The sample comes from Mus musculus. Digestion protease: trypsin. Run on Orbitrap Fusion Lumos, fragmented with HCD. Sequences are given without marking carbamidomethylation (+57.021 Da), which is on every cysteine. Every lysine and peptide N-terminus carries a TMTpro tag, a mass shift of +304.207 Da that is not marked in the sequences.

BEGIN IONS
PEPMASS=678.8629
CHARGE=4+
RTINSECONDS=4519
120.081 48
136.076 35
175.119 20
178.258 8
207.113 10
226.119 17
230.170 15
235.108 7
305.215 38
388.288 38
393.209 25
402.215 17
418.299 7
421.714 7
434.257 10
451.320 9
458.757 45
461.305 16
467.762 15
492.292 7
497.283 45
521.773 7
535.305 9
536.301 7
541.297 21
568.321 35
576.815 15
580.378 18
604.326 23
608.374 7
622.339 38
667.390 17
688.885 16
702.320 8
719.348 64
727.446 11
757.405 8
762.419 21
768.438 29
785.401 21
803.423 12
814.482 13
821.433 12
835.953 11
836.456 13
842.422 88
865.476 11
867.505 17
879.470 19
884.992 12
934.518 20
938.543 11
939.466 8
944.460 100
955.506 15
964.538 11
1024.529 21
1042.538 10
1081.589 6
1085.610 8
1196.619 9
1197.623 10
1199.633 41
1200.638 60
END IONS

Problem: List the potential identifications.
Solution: ETSYGLSFFKPQPGNFER
Confidence: very high

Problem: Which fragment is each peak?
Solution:
mz,ion
120.081,imm. F
136.076,imm. Y
175.119,y1
207.113,SF-CO internal
226.119,y3^2
235.108,SF internal
305.215,whole tag
434.257,b1
535.305,b2
580.378,FK internal
604.326,b3-H2O
622.339,b3
688.885,y9^2
702.320,y6-NH3
719.348,y6
727.446,FFK internal
757.405,a4
762.419,y10^2
785.401,b4
814.482,SFFK internal
835.953,y11^2
836.456,y11^2+i
842.422,b5
879.470,y12^2
884.992,b10^2
944.460,y8
955.506,b6
1024.529,b7-H2O
1042.538,b7
1196.619,b16-NH3^2

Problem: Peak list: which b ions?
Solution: b1, b2, b3, b4, b5, b6, b7 and b10.

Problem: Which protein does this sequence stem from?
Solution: Sorting and assembly machinery component 50 homolog (Samm50, Q8BGH2), residues 169 to 186.

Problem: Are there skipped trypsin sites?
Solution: None were missed.

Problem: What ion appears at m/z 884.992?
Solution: What appears at m/z 884.992 is b10^2, namely the first 10 residues (ETSYGLSFFK), charge 2+.